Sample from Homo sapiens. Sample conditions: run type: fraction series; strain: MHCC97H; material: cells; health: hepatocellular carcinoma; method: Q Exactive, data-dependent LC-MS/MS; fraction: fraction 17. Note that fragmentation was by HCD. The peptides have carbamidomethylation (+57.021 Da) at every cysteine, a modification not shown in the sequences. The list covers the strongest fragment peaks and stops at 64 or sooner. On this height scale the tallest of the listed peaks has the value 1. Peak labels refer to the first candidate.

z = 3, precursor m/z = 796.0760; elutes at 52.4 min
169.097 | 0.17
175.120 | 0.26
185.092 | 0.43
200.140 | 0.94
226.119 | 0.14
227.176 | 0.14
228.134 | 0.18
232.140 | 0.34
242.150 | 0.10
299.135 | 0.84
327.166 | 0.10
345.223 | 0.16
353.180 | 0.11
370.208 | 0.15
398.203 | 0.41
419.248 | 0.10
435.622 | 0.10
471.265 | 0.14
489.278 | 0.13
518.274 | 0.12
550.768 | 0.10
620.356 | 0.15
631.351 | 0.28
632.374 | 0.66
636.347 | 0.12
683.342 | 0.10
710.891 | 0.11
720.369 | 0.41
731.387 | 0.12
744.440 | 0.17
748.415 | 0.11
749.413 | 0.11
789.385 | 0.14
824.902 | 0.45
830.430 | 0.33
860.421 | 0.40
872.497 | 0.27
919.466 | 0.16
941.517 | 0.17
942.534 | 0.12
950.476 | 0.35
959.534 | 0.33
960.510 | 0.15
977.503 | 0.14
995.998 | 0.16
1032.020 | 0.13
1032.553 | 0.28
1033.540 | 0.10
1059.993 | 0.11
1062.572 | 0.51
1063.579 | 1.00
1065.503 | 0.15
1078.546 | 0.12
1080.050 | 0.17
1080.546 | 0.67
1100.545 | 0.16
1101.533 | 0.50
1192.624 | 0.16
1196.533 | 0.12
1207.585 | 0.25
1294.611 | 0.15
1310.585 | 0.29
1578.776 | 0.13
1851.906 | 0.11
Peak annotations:
mz,ion
175.120,y1+
232.140,y2+
345.223,y3+
489.278,y5+
636.347,y6+
830.430,y8+
977.503,y9+
1078.546,y10+
1207.585,y11+
789.385,y14++
824.902,y15++
860.421,y16++
995.998,y19++
1080.050,y21++
720.369,y21+++
228.134,b2+
471.265,y5-H2O+
200.140,a2+
226.119,internal PAG
327.166,internal PAGT
Shortlist:
* NLPAGTLAAQ[Deamidated]LQETFGHFGSLGR (prob. 55%)
* NLPAGTLAAQLQ[Deamidated]ETFGHFGSLGR (prob. 45%)
Organism: Homo sapiens; Measured neutral mass: 2385.206 Da